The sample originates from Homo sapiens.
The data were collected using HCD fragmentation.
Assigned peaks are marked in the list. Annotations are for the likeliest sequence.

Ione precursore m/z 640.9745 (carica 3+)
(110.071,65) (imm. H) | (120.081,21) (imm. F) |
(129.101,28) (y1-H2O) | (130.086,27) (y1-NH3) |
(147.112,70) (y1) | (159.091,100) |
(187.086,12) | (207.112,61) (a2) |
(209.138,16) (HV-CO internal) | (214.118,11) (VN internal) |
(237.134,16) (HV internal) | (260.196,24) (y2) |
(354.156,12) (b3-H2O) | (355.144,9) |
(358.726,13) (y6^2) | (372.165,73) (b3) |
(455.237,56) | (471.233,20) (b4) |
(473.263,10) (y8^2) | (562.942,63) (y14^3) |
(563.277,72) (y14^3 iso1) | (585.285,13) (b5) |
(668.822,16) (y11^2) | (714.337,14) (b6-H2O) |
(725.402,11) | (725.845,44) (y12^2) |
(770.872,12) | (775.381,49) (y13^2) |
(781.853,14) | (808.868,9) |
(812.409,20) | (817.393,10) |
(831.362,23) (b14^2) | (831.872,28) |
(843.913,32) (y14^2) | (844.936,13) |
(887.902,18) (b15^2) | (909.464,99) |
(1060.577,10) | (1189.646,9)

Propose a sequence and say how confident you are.
SFHVNFEDNDNRSVLK (secure)